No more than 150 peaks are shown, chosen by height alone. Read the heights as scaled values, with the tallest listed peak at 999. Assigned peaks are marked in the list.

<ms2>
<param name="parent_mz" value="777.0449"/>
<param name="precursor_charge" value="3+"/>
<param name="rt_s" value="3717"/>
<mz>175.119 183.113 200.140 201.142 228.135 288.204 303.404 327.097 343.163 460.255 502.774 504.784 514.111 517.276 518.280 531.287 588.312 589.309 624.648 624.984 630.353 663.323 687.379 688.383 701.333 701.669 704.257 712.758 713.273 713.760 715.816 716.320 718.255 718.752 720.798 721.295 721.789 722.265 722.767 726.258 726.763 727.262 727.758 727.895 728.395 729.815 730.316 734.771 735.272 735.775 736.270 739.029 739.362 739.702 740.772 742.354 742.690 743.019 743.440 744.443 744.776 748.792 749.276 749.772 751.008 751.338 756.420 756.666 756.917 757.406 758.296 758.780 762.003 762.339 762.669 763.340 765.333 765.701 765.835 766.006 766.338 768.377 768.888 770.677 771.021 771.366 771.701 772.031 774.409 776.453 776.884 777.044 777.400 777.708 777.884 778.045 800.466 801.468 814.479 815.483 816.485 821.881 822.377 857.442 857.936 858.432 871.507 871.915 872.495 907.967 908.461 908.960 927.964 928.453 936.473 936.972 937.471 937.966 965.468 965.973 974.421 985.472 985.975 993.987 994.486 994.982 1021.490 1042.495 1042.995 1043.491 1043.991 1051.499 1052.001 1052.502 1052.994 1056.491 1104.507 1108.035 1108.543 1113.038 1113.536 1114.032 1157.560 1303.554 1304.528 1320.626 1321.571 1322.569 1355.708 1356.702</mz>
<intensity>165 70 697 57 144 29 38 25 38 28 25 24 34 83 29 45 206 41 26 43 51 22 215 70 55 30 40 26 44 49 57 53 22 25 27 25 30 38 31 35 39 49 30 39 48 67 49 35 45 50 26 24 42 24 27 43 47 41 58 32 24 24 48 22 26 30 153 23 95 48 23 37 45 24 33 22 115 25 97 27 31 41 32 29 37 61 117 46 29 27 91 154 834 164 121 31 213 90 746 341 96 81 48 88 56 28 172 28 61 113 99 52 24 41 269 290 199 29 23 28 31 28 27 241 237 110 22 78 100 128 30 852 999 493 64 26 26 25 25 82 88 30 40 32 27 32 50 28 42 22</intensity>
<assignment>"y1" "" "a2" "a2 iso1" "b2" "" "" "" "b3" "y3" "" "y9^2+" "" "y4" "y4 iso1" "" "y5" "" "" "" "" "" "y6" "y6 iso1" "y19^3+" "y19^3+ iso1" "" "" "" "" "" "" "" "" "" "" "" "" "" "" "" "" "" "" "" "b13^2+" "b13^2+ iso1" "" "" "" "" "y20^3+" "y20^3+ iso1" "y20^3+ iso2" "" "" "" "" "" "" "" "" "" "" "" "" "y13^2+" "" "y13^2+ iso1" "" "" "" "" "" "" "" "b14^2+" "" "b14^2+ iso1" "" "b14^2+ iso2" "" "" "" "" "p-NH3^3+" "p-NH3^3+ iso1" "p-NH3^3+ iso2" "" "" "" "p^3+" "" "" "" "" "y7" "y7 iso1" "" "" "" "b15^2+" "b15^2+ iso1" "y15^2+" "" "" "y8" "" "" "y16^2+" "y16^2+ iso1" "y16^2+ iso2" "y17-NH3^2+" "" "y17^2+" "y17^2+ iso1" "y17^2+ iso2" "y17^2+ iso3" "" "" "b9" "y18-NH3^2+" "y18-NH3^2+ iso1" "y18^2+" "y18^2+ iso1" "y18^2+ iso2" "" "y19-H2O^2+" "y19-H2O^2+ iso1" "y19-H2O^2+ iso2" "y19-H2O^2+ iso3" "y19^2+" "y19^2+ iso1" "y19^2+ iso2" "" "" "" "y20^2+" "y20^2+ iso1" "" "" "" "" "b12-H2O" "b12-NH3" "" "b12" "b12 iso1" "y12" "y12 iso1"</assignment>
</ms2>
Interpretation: NIDDGTSDRPYSHALVAGID[+57.0215]R
Conf.: 70%
Not ruled out: other 30%

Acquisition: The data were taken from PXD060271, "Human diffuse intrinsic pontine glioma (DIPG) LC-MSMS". The sample comes from Homo sapiens. The sample: material: cells; extract: anti-Flag immunoprecipitation. The protein sample was treated with trypsin for digestion. Which instrument and fragmentation? Q Exactive HF and HCD.